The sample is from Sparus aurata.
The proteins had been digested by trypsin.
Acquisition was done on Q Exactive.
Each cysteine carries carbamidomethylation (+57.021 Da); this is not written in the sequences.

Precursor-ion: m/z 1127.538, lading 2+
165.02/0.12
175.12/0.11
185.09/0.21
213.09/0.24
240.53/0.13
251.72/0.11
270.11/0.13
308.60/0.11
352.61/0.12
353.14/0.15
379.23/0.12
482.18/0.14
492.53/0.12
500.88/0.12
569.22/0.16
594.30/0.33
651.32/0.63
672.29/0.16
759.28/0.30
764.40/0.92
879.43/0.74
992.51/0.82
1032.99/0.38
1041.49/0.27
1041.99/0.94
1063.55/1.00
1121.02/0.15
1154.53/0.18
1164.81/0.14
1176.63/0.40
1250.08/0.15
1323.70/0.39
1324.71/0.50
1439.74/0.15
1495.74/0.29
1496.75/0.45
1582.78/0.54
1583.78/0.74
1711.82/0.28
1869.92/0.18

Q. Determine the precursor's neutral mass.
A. 2253.061 Da = 2 × (m/z − 1.00728).

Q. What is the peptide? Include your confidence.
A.
* ATPDGTESGDFLALDLGGTNFR: firm

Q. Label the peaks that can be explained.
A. [(175.12, "y1+"), (594.30, "y5+"), (651.32, "y6+"), (764.40, "y7+"), (879.43, "y8+"), (992.51, "y9+"), (1063.55, "y10+"), (1176.63, "y11+"), (1323.70, "y12+"), (1495.74, "y14+"), (1582.78, "y15+"), (1711.82, "y16+"), (1041.49, "y20++"), (672.29, "b7+"), (1032.99, "y20-NH3++"), (185.09, "int(PD-CO)"), (213.09, "int(PD)"), (270.11, "int(PDG)"), (1324.71, "y12+ 13C"), (1496.75, "y14+ 13C"), (1583.78, "y15+ 13C")]

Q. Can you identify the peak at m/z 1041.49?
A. It is y20++ at m/z 1041.49: the last 20 residues (PDGTESGDFLALDLGGTNFR), charge 2+.